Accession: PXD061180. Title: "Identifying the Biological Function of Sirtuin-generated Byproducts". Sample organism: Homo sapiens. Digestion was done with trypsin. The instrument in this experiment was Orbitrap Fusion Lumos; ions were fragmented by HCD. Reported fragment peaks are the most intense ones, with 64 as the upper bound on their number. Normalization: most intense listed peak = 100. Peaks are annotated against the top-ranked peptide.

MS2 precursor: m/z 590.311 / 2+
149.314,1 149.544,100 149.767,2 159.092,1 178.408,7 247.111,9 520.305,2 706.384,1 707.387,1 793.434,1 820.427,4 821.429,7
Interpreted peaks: {"y2 +PM": 247.11, "b3 +[TMTpro]-SAG": 520.31, "b4 +W": 706.38, "b5 +N": 820.43, "imm(W)": 159.09}
Top candidate: [TMTpro]-SAGWNIPM - highly likely, 90%
Modified residues: a TMTpro tag on the N-terminus; Molecular formula: C47[13C]7H83N11[15N]2O14S; Matched intensity: 13%; Backbone bonds with an ion: 4 of 7; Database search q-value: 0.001; Precursor neutral mass: 1178.607 Da